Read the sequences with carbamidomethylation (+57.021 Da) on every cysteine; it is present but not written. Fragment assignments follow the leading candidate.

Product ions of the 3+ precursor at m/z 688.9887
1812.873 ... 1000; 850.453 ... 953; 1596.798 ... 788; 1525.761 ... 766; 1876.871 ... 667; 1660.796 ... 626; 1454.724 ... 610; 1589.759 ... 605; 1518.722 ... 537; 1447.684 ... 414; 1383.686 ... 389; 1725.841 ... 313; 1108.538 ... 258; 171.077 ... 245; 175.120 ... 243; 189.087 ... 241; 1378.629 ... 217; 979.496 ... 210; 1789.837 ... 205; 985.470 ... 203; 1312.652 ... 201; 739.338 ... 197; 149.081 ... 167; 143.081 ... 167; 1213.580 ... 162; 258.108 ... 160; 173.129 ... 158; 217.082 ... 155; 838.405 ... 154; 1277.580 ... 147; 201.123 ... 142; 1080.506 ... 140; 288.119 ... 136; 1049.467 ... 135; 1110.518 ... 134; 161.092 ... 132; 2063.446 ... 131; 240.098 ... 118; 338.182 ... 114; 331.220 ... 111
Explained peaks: y1+ (175.120), y2+ (331.220), y8+ (1049.467), y10+ (1277.580), y12+ (1447.684), y13+ (1518.722), y14+ (1589.759), y15+ (1660.796), y16+ (1789.837), y17+ (1876.871), b2+ (189.087), y8-CH4SO+ (985.470), y10-CH4SO+ (1213.580), y11-CH4SO+ (1312.652), y12-CH4SO+ (1383.686), y13-CH4SO+ (1454.724), y14-CH4SO+ (1525.761), y15-CH4SO+ (1596.798), y16-CH4SO+ (1725.841), y17-CH4SO+ (1812.873), b2-H2O+ (171.077), b3-H2O+ (258.108), a2+ (161.092), int SEA (288.119)
Sequence: STSEAAAAVVESPEM(ox)EERR
Est. probability: 98%
PTMs: oxidation on M15
Molecular formula: C82H137N25O35S
Mass error: +0.6 ppm
Intensity explained: 73%
Bonds covered: 10 of 18
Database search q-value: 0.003
Source protein: 30S ribosomal protein S9, chloroplastic (LOC112286209, A0A2K1K235)
Neutral mass: 2063.944 Da

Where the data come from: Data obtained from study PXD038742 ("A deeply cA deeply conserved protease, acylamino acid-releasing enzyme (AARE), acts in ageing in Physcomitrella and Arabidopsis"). Experimental condition: organism: Physcomitrella patens. The digestion used trypsin. The mass spectrometer used for acquisition was Q Exactive.